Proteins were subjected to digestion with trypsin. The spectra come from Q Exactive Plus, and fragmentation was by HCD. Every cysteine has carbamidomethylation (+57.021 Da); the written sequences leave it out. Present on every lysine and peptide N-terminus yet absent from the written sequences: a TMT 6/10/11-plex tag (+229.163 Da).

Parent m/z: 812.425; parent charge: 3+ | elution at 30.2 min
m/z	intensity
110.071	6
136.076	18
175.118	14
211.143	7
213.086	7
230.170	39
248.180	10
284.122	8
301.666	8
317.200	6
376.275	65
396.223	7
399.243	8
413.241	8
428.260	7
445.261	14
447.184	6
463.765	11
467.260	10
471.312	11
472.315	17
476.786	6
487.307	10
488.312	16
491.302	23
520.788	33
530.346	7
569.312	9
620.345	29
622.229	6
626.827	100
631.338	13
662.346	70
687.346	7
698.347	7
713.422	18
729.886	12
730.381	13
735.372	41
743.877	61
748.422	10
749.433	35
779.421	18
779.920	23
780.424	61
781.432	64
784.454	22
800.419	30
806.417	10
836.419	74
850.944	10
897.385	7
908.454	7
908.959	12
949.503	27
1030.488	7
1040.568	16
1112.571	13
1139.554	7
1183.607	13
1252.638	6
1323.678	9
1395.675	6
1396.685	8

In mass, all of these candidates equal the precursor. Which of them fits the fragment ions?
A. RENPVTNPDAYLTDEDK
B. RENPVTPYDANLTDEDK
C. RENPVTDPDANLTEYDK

(A)
The number of matched b and y ions is 24 for A, 13 for B and 5 for C.

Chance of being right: 0.99
Matched peaks: y_1 (376.275) | y_2 (491.302) | y_3 (620.345) | y_4 (735.372) | y_5 (836.419) | y_6 (949.503) | y_7 (1112.571) | y_8 (1183.607) | y_10 (1395.675) | y_10^2+ (698.347) | b_5^2+ (413.241) | b_6^2+ (463.765) | b_7 (1040.568) | b_7^2+ (520.788) | b_8^2+ (569.312) | b_9 (1252.638) | b_9^2+ (626.827) | b_10 (1323.678) | b_10^2+ (662.346) | b_11^2+ (743.877) | b_12^2+ (800.419) | b_13^2+ (850.944) | b_14^2+ (908.454) | b_16^2+ (1030.488) | p-18^3+ (806.417) | int PD (213.086) | int PDA (284.122) | int PDAY (447.184) | imm(Y) (136.076) | cleaved tag (230.170) | b_14^2+ isotope (908.959) | y_10 isotope (1396.685)